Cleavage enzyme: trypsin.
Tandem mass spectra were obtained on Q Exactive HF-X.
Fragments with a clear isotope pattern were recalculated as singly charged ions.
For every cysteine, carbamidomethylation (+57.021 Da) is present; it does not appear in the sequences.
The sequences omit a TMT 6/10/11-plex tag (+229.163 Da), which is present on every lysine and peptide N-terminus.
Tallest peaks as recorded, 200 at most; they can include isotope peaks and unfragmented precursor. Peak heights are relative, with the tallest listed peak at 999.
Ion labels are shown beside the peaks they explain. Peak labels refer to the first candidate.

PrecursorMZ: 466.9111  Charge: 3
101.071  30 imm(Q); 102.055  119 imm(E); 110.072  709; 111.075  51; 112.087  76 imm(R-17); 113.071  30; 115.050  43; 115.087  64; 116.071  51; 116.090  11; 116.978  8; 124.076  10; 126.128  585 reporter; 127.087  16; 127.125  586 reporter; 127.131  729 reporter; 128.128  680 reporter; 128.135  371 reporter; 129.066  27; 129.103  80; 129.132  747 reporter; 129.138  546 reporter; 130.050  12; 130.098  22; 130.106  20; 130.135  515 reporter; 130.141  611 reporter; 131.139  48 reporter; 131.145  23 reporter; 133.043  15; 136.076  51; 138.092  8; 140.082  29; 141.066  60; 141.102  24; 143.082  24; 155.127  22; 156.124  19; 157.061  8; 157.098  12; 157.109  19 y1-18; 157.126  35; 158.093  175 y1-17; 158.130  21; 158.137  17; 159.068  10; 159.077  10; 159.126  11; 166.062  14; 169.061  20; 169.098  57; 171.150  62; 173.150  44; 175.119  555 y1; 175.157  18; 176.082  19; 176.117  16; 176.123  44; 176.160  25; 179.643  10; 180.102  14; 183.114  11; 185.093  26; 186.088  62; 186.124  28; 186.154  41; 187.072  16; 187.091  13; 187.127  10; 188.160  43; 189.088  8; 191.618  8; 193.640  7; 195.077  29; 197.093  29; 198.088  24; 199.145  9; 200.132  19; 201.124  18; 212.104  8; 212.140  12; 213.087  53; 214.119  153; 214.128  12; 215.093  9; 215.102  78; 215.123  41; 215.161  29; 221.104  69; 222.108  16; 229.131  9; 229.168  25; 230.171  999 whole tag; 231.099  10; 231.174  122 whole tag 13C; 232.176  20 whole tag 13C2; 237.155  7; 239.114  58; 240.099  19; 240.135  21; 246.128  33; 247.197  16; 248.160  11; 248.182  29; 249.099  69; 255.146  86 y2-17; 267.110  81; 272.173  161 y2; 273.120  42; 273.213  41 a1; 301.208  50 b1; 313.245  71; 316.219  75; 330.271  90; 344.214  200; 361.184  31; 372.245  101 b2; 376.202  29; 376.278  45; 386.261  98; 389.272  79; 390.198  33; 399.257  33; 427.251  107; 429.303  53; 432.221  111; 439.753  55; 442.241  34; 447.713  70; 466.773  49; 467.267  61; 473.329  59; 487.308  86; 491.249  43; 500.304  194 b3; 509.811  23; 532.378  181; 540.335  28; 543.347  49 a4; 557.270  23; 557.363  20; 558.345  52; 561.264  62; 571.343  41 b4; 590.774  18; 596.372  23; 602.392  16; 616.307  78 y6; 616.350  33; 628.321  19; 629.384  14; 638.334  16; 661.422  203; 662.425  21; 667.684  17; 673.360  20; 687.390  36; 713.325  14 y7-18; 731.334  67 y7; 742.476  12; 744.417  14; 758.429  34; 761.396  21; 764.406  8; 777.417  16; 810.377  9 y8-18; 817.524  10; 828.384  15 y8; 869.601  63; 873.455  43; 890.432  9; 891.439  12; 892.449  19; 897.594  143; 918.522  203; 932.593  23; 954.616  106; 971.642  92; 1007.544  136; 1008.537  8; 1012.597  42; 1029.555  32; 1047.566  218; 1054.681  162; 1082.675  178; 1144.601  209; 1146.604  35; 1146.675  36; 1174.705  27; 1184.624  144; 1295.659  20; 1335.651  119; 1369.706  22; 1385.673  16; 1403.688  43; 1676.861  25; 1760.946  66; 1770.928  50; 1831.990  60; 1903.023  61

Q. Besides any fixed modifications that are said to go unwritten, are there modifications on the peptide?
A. The answer is no.

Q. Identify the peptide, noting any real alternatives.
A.
- AAQAPDGASEPR (prob. 99%)

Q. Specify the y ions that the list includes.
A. y1, y2, y6, y7 and y8.